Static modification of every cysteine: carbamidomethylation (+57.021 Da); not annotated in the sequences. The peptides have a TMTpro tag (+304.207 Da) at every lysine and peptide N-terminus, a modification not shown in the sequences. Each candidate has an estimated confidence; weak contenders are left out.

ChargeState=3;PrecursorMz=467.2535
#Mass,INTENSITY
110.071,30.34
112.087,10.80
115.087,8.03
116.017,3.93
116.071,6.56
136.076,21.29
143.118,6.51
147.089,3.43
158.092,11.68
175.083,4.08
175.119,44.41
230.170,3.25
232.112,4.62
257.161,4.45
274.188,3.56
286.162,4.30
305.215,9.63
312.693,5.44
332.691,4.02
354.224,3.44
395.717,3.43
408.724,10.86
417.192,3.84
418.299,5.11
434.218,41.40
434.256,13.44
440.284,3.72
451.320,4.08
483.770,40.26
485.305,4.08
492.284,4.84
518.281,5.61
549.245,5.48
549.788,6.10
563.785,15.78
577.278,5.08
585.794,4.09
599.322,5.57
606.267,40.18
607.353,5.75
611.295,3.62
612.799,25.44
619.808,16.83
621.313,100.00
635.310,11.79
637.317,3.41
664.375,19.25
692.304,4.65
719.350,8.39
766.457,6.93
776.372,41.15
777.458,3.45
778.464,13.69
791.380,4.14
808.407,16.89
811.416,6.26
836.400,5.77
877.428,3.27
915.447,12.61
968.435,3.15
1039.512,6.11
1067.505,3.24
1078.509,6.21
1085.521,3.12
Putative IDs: {"YRGIGDCVR": "very strong, 99%"}
PTMs: only the fixed ones
Chemical formula: C53[13C]7H99N17[15N]2O17S
Calculated monoisotopic mass: 1398.7363 Da
Bonds covered: 7 of 8
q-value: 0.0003
From protein: Tricarboxylate transport protein, mitochondrial (Slc25a1, Q8JZU2)
Protein positions: 64-72
Taxon: Mus musculus
Marked peaks: y1 (175.119); y2 (274.188); y3 (434.218); y4 (549.245); y5 (606.267); y6 (719.350); y7 (776.372); b2^2 (312.693); b6^2 (483.770); b7^2 (563.785); y1-NH3 (158.092); y2-NH3 (257.161); y3-NH3 (417.192); y8-NH3 (915.447); b2-NH3 (607.353); b3-NH3 (664.375); b3-NH3^2 (332.691); b4-NH3 (777.458); a1 (440.284); immonium R-NH3 (112.087); immonium Y (136.076); intact tag (305.215)

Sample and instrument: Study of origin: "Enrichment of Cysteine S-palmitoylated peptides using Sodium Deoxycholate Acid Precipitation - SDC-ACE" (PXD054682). Organisms in this study: Acyrthosiphon pisum and Mus musculus. Experimental condition: material: tissue membrane protein fraction (pooled TMT mix of six tissues); tmt channels: kidney, heart, brain, liver, brown adipose tissue, white adipose tissue (2 replicates each), tissue mixture; extract: SDC-ACE enriched de-palmitoylated peptides; method: TMTpro labelling, high pH RP fractionation, Orbitrap Exploris 480, HCD; fraction: high pH fraction 05. The proteins underwent trypsin digestion. How were the ions fragmented? By HCD.